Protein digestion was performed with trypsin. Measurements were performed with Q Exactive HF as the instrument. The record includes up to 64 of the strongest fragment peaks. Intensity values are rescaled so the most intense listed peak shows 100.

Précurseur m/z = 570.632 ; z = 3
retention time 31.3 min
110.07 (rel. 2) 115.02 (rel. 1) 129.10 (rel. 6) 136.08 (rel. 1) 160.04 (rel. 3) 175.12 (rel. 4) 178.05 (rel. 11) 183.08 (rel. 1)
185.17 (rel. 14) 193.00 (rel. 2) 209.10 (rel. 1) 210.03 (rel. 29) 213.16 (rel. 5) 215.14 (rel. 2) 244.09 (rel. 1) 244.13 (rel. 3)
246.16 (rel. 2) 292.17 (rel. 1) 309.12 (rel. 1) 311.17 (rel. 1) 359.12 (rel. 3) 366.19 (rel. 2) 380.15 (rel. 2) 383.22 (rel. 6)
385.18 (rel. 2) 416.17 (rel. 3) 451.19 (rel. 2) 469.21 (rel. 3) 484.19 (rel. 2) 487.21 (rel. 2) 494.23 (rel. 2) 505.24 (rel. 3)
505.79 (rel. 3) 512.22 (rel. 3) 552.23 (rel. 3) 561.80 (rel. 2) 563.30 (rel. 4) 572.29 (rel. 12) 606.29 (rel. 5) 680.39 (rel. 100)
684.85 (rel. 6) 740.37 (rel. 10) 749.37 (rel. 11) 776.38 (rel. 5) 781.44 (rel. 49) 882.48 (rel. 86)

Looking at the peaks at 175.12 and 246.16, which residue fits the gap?
Gap of 71.04 observed, consistent with residue mass 71.04 for alanine (A).

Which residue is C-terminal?
Arginine [R].

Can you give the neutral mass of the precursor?
Computed: 1708.874 Da. Method: (m/z − 1.00728) × 3.

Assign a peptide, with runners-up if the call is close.
1) VLEAGDDKTTPSLHAR [almost certain, 99%]

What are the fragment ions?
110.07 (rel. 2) [immonium H] 115.02 (rel. 1) [n/a] 129.10 (rel. 6) [n/a] 136.08 (rel. 1) [n/a] 160.04 (rel. 3) [n/a] 175.12 (rel. 4) [y1] 178.05 (rel. 11) [n/a] 183.08 (rel. 1) [n/a]
185.17 (rel. 14) [a2] 193.00 (rel. 2) [n/a] 209.10 (rel. 1) [internal HA] 210.03 (rel. 29) [n/a] 213.16 (rel. 5) [b2] 215.14 (rel. 2) [n/a] 244.09 (rel. 1) [internal AGD] 244.13 (rel. 3) [internal DK]
246.16 (rel. 2) [y2] 292.17 (rel. 1) [y5++] 309.12 (rel. 1) [n/a] 311.17 (rel. 1) [n/a] 359.12 (rel. 3) [internal AGDD] 366.19 (rel. 2) [y3-NH3] 380.15 (rel. 2) [n/a] 383.22 (rel. 6) [y3]
385.18 (rel. 2) [n/a] 416.17 (rel. 3) [n/a] 451.19 (rel. 2) [n/a] 469.21 (rel. 3) [n/a] 484.19 (rel. 2) [n/a] 487.21 (rel. 2) [n/a] 494.23 (rel. 2) [n/a] 505.24 (rel. 3) [n/a]
505.79 (rel. 3) [y9++] 512.22 (rel. 3) [n/a] 552.23 (rel. 3) [n/a] 561.80 (rel. 2) [n/a] 563.30 (rel. 4) [y10++] 572.29 (rel. 12) [n/a] 606.29 (rel. 5) [n/a] 680.39 (rel. 100) [y6]
684.85 (rel. 6) [y13++] 740.37 (rel. 10) [y14-H2O++] 749.37 (rel. 11) [y14++] 776.38 (rel. 5) [n/a] 781.44 (rel. 49) [y7] 882.48 (rel. 86) [y8]

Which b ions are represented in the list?
b2.